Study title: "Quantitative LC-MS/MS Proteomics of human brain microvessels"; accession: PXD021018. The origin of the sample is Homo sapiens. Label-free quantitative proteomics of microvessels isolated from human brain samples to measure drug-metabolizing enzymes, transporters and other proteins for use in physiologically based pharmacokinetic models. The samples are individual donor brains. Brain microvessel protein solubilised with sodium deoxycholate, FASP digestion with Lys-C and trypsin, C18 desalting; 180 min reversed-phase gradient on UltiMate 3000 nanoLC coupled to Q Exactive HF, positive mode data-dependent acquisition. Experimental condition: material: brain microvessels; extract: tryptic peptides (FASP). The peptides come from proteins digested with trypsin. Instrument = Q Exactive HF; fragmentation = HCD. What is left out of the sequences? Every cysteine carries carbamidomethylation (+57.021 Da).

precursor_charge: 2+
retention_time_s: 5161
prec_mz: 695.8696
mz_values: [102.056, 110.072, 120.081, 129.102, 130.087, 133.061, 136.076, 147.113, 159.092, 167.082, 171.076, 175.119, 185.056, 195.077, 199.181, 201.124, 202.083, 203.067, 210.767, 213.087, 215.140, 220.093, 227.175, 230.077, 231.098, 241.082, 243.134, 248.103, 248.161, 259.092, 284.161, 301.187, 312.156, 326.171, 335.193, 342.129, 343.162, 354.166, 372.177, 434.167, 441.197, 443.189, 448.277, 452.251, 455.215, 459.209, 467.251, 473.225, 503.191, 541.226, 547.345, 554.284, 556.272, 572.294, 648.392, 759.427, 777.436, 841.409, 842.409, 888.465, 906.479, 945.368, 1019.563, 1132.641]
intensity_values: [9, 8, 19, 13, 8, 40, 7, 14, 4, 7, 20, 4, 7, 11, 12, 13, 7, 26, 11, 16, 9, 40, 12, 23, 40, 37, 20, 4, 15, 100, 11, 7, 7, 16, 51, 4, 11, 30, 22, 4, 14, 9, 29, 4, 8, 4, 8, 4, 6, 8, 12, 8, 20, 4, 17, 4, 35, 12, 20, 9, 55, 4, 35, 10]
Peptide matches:
  EEILEETVISTK	0.99
Theoretical neutral mass: 1389.7239 Da; Error: +0.5 ppm; Backbone bonds with an ion: 10 of 11; Protein: Alpha-internexin (INA, Q16352); Position in protein: 471-482; Protein's organism: Homo sapiens
Fragment matches: 259.092 b(2), 906.479 y(8), 335.193 y(3), 231.098 a(2), 241.082 b(2)-H2O, 1019.563 y(9), 777.436 y(7), 354.166 b(3)-H2O, 448.277 y(4), 372.177 b(3), 243.134 internal EI, 648.392 y(6), 248.161 y(2), 147.113 y(1), 129.102 y(1)-H2O, 201.124 internal TV, 199.181 internal IL-CO, 227.175 internal IL, 547.345 y(5), 1132.641 y(10), 888.465 y(8)-H2O, 102.056 a(1), 215.140 internal EI-CO, 467.251 b(4)-H2O, 130.087 y(1)-NH3, 459.209 internal EETV, 473.225 internal LEET, 759.427 y(7)-H2O